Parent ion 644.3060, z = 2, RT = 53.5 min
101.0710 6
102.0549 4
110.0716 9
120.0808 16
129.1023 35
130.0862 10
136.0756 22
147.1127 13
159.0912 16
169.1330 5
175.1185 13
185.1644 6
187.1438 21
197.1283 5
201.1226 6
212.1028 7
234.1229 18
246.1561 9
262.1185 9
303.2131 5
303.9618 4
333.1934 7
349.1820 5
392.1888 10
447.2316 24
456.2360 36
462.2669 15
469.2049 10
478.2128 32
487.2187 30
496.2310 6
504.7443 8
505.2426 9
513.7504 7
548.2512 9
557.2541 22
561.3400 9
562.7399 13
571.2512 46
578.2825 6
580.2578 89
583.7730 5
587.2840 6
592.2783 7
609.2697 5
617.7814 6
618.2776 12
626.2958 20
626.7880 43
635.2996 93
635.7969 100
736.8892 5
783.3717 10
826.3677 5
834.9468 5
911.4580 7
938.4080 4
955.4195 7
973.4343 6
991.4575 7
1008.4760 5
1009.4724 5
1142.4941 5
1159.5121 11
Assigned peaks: 147.1127 (y1 +K); 333.1934 (y2 +W); 783.3717 (y6); 392.1888 (y6 2+); 911.4580 (y7 +K); 456.2360 (y7 2+); 513.7504 (y8 2+ +D); 587.2840 (y9 2+ +F); 262.1185 (b2 +NF); 505.2426 (b4 +DK); 955.4195 (b8); 478.2128 (b8 2+); 571.2512 (b9 2+ +W); 129.1023 (y1-H2O); 130.0862 (y1-NH3); 447.2316 (y7-H2O 2+); 1008.4760 (y8-H2O); 1009.4724 (y8-NH3); 504.7443 (y8-H2O 2+); 578.2825 (y9-H2O 2+); 469.2049 (b8-H2O 2+); 562.7399 (b9-NH3 2+); 234.1229 (a2); 635.2996 (p-H2O 2+); 635.7969 (p-NH3 2+); 120.0808 (immonium F); 159.0912 (immonium W)
Peptide call: NFDKVLAEWK plus a calcium ion in place of two protons (+37.947 Da), site not determined (fairly confident, 90%)
Observed mass: 1286.597 Da

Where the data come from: Sample origin: Mus musculus. Enzyme: trypsin. Instrument = Q Exactive HF; fragmentation = HCD.